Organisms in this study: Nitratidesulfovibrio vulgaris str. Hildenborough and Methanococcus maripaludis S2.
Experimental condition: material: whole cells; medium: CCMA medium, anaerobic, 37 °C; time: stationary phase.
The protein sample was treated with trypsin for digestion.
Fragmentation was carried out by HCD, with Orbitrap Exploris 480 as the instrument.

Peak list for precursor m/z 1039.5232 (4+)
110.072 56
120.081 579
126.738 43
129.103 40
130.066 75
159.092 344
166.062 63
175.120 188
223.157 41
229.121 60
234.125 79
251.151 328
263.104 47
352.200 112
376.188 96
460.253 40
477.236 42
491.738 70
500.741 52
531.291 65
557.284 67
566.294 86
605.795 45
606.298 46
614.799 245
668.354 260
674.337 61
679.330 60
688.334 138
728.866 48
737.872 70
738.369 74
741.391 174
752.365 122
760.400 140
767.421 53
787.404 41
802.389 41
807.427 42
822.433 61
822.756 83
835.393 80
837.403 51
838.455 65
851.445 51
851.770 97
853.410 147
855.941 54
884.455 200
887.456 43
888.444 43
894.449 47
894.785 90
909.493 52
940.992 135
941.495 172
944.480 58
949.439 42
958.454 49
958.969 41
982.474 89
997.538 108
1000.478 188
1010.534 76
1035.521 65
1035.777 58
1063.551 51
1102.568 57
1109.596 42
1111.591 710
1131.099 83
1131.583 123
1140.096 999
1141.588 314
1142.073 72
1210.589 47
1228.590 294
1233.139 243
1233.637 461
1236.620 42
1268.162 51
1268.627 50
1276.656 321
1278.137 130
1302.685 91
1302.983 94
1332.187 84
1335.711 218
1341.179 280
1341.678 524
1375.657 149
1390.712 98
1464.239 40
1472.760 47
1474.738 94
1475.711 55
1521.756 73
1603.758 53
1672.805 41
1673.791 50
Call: LHTVDGETFIDFVESWGPMLLGHTHPEVTAAVHAAVDR - 0.99
Elemental formula: C187H280N50O56S | Error: +7.6 ppm | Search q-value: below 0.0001 | Taxon: Nitratidesulfovibrio vulgaris | Measured neutral mass: 4154.064 Da | Stretches of unproven order: L1-H2, V4-D5, G6-E7, P18-M19, P26-V28, A35-D37
Assigned peaks: 175.12 (y1) | 460.25 (y4) | 531.29 (y5) | 668.35 (y6) | 767.42 (y7) | 838.46 (y8) | 909.49 (y9) | 1010.53 (y10) | 1335.71 (y13) | 1472.76 (y14) | 787.40 (y15^2) | 855.94 (y16^2) | 884.46 (y17^2) | 940.99 (y18^2) | 997.54 (y19^2) | 1111.59 (y21^2) | 741.39 (y21^3) | 1140.10 (y22^2) | 760.40 (y22^3) | 1233.14 (y23^2) | 822.43 (y23^3) | 1276.66 (y24^2) | 851.45 (y24^3) | 1341.18 (y25^2) | 894.45 (y25^3) | 1390.71 (y26^2) | 1464.24 (y27^2) | 1521.76 (y28^2) | 1268.63 (y35^3) | 251.15 (b2) | 352.20 (b3) | 566.29 (b5) | 752.37 (b7) | 853.41 (b8) | 1000.48 (b9) | 500.74 (b9^2) | 557.28 (b10^2) | 1228.59 (b11) | 614.80 (b11^2) | 1375.66 (b12) | 688.33 (b12^2) | 1474.74 (b13) | 737.87 (b13^2) | 1603.76 (b14) | 802.39 (b14^2) | 1102.57 (y21-H2O^2) | 1131.10 (y22-H2O^2) | 1131.58 (y22-NH3^2) | 835.39 (b8-H2O) | 982.47 (b9-H2O) | 491.74 (b9-H2O^2) | 1210.59 (b11-H2O) | 605.80 (b11-H2O^2) | 679.33 (b12-H2O^2) | 728.87 (b13-H2O^2) | 1672.81 (b15-H2O) | 958.45 (b17-H2O^2) | 223.16 (a2) | 229.12 (int ID) | 263.10 (int DF) | 376.19 (int FID) | 477.24 (int TFID) | 110.07 (imm(H)) | 120.08 (imm(F)) | 159.09 (imm(W)) | 606.30 (b11-H2O^2 iso1) | 738.37 (b13^2 iso1) | 894.79 (y25^3 iso1) | 941.50 (y18^2 iso1) | 1233.64 (y23^2 iso1) | 1341.68 (y25^2 iso1)